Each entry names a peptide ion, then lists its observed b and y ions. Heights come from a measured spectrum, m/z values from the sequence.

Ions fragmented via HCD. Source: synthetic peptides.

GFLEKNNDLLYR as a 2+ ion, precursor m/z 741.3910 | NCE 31
175.119 = 20 [y(1)+]; 205.097 = 42 [b(2)+]; 318.181 = 33 [b(3)+]; 338.182 = 16 [y(2)+]; 447.224 = 11 [b(4)+]; 451.266 = 13 [y(3)+]; 518.283 = 29 [y(8)++]; 564.350 = 34 [y(4)+]; 575.319 = 3 [b(5)+]; 582.804 = 16 [y(9)++];
639.346 = 32 [y(10)++]; 679.377 = 10 [y(5)+]; 689.362 = 6 [b(6)+]; 712.880 = 8 [y(11)++]; 793.420 = 26 [y(6)+]; 803.405 = 3 [b(7)+]; 907.463 = 100 [y(7)+]; 918.432 = 9 [b(8)+]; 1031.516 = 2 [b(9)+]; 1035.558 = 62 [y(8)+];
1144.600 = 2 [b(10)+]; 1164.601 = 53 [y(9)+]; 1277.685 = 15 [y(10)+]

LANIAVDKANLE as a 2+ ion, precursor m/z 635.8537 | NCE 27
148.060 = 8 [y(1)+]; 185.128 = 14 [b(2)+]; 261.145 = 11 [y(2)+]; 299.171 = 63 [b(3)+]; 375.187 = 1 [y(3)+]; 412.255 = 17 [b(4)+]; 483.293 = 11 [b(5)+]; 505.785 = 5 [b(10)++]; 543.793 = 1 [y(10)++]; 562.327 = 3 [b(11)++];
574.320 = 5 [y(5)+]; 582.361 = 5 [b(6)+]; 689.346 = 24 [y(6)+]; 697.388 = 1 [b(7)+]; 788.415 = 43 [y(7)+]; 825.483 = 3 [b(8)+]; 859.452 = 100 [y(8)+]; 896.520 = 5 [b(9)+]; 972.536 = 14 [y(9)+]; 1010.563 = 19 [b(10)+];
1086.579 = 13 [y(10)+]; 1123.647 = 4 [b(11)+]; 1157.616 = 4 [y(11)+]

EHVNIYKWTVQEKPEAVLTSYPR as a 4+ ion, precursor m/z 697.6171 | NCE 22
267.109 = 20 [b(2)+]; 522.267 = 40 [y(4)+]; 623.315 = 100 [y(5)+]; 722.385 = 40 [b(18)+++]; 736.399 = 40 [y(6)+]; 808.097 = 20 [y(20)+++]; 841.120 = 40 [y(21)+++]; 1026.531 = 20 [b(17)++]

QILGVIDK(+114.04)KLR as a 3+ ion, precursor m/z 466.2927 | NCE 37
175.119 = 35 [y(1)+]; 242.150 = 6 [b(2)+]; 288.203 = 35 [y(2)+]; 329.722 = 35 [y(4)++]; 355.234 = 1 [b(3)+]; 387.235 = 23 [y(5)++]; 416.298 = 40 [y(3)+]; 443.777 = 50 [y(6)++]; 493.311 = 49 [y(7)++]; 521.822 = 43 [y(8)++];
578.364 = 14 [y(9)++]; 658.436 = 52 [y(4)+]; 739.435 = 2 [b(7)+]; 773.463 = 100 [y(5)+]; 886.547 = 64 [y(6)+]; 985.615 = 6 [y(7)+]; 1042.637 = 18 [y(8)+]

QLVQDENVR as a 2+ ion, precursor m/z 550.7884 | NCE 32
175.119 = 17 [y(1)+]; 242.150 = 27 [b(2)+]; 274.187 = 7 [y(2)+]; 341.218 = 16 [b(3)+]; 380.683 = 7 [y(6)++]; 388.230 = 15 [y(3)+]; 430.217 = 5 [y(7)++]; 517.273 = 45 [y(4)+]; 632.300 = 71 [y(5)+]; 760.358 = 97 [y(6)+];
859.427 = 100 [y(7)+]; 972.511 = 9 [y(8)+]

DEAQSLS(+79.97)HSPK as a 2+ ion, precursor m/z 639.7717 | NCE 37
147.113 = 5 [y(1)+]; 244.166 = 26 [y(2)+]; 245.077 = 100 [b(2)+]; 316.114 = 19 [b(3)+]; 331.198 = 18 [y(3)+]; 444.173 = 3 [b(4)+]; 468.257 = 12 [y(4)+]; 517.737 = 4 [y(9)++]; 531.205 = 2 [b(5)+]; 635.255 = 3 [y(5)+];
748.339 = 2 [y(6)+]; 835.371 = 7 [y(7)+]; 1034.467 = 2 [y(9)+]

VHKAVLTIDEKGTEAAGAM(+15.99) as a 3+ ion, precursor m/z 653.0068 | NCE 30
166.053 = 100 [y(1)+]; 237.090 = 24 [y(2)+]; 294.112 = 19 [y(3)+]; 365.149 = 6 [y(4)+]; 436.186 = 2 [y(5)+]; 436.267 = 8 [b(4)+]; 535.335 = 12 [b(5)+]; 617.861 = 1 [b(11)++]; 646.372 = 2 [b(12)++]; 648.419 = 12 [b(6)+];
696.896 = 2 [b(13)++]; 749.467 = 4 [b(7)+]; 761.417 = 4 [b(14)++]; 796.936 = 7 [b(15)++]; 832.454 = 8 [b(16)++]; 860.965 = 13 [b(17)++]; 862.551 = 7 [b(8)+]; 896.484 = 13 [b(18)++]; 977.578 = 4 [b(9)+]; 1106.620 = 3 [b(10)+]

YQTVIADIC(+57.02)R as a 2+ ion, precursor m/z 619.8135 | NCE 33
175.119 = 8 [y(1)+]; 292.129 = 49 [b(2)+]; 335.150 = 5 [y(2)+]; 374.195 = 5 [y(6)++]; 393.177 = 14 [b(3)+]; 448.234 = 29 [y(3)+]; 492.245 = 2 [b(4)+]; 563.261 = 15 [y(4)+]; 634.298 = 49 [y(5)+]; 747.382 = 67 [y(6)+];
846.450 = 32 [y(7)+]; 947.498 = 100 [y(8)+]; 1075.556 = 2 [y(9)+]

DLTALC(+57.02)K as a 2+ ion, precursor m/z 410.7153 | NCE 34
147.113 = 13 [y(1)+]; 229.118 = 20 [b(2)+]; 307.143 = 100 [y(2)+]; 330.166 = 3 [b(3)+]; 420.228 = 39 [y(3)+]; 491.265 = 30 [y(4)+]; 592.312 = 57 [y(5)+]

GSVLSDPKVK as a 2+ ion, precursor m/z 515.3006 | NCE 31
145.061 = 5 [b(2)+]; 147.113 = 9 [y(1)+]; 244.129 = 30 [b(3)+]; 246.181 = 5 [y(2)+]; 357.213 = 10 [b(4)+]; 374.276 = 2 [y(3)+]; 393.740 = 20 [y(7)++]; 443.274 = 17 [y(8)++]; 444.245 = 2 [b(5)+]; 471.329 = 81 [y(4)+];
486.790 = 5 [y(9)++]; 559.272 = 2 [b(6)+]; 586.356 = 14 [y(5)+]; 673.388 = 100 [y(6)+]; 786.472 = 83 [y(7)+]; 883.488 = 7 [b(9)+]; 885.540 = 7 [y(8)+]

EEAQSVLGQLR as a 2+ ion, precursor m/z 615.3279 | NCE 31
175.119 = 13 [y(1)+]; 259.092 = 24 [b(2)+]; 288.203 = 8 [y(2)+]; 330.130 = 7 [b(3)+]; 416.262 = 6 [y(3)+]; 450.767 = 2 [y(8)++]; 458.188 = 3 [b(4)+]; 473.283 = 66 [y(4)+]; 586.367 = 91 [y(5)+]; 644.289 = 2 [b(6)+];
685.436 = 35 [y(6)+]; 772.468 = 100 [y(7)+]; 900.526 = 26 [y(8)+]; 971.563 = 32 [y(9)+]

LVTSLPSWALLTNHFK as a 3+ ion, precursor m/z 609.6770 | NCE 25
147.113 = 3 [y(1)+]; 213.160 = 25 [b(2)+]; 294.181 = 3 [y(2)+]; 314.207 = 3 [b(3)+]; 380.211 = 1 [y(6)++]; 431.240 = 2 [y(3)+]; 514.324 = 2 [b(5)+]; 545.283 = 4 [y(4)+]; 608.827 = 2 [y(10)++]; 646.331 = 8 [y(5)+];
657.354 = 61 [y(11)++]; 713.896 = 14 [y(12)++]; 757.412 = 13 [y(13)++]; 759.415 = 6 [y(6)+]; 807.936 = 100 [y(14)++]; 857.470 = 5 [y(15)++]; 872.499 = 6 [y(7)+]; 943.536 = 4 [y(8)+]; 1129.615 = 1 [y(9)+]; 1216.647 = 2 [y(10)+];
1313.700 = 11 [y(11)+]

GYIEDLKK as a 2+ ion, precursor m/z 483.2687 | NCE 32
147.113 = 13 [y(1)+]; 221.092 = 31 [b(2)+]; 275.208 = 20 [y(2)+]; 334.176 = 4 [b(3)+]; 373.226 = 19 [y(6)++]; 388.292 = 22 [y(3)+]; 454.758 = 7 [y(7)++]; 503.319 = 29 [y(4)+]; 632.361 = 87 [y(5)+]; 745.445 = 100 [y(6)+]

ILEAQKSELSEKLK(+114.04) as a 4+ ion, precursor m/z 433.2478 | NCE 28
227.175 = 79 [b(2)+]; 261.156 = 29 [y(1)+]; 356.218 = 10 [b(3)+]; 359.708 = 6 [y(5)++]; 374.240 = 20 [y(2)+]; 416.250 = 4 [y(6)++]; 427.255 = 6 [b(4)+]; 450.245 = 10 [b(8)++]; 458.924 = 4 [y(11)+++]; 502.335 = 19 [y(3)+];
539.633 = 20 [y(13)+++]; 555.314 = 3 [b(5)+]; 588.335 = 23 [y(9)++]; 631.377 = 50 [y(4)+]; 652.364 = 12 [y(10)++]; 678.872 = 13 [b(12)++]; 687.883 = 100 [y(11)++]; 718.409 = 72 [y(5)+]; 752.404 = 92 [y(12)++]; 831.493 = 13 [y(6)+];
899.483 = 11 [b(8)+]; 960.536 = 5 [y(7)+]; 1047.568 = 12 [y(8)+]; 1175.663 = 4 [y(9)+]